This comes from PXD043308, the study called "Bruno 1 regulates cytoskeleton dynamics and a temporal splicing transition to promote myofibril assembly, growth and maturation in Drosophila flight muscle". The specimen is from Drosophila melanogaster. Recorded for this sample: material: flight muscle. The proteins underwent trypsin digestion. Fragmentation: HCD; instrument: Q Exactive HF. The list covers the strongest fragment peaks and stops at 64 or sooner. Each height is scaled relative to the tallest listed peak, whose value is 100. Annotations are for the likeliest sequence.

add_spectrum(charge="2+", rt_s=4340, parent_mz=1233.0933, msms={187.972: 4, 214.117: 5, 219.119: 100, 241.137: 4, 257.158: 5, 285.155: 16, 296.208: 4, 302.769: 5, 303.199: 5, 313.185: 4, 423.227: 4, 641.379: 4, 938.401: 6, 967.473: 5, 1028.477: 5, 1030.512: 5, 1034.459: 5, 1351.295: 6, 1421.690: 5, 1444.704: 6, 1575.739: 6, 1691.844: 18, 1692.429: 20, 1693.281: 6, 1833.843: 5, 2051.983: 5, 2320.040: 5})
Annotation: 303.199 -> y3 +GVK; 1030.512 -> y9; 1421.690 -> y12 +LYD; 214.117 -> b3 +AAA; 285.155 -> b4 +A; 1444.704 -> y13-CH4SO; 1575.739 -> y14-CH4SO; 423.227 -> b6-H2O; 257.158 -> a4
Match: AAAAVGQSGLMSLYDAM[+15.9949]FAQYGVK [uncertain]
Observed mass: 2464.172 Da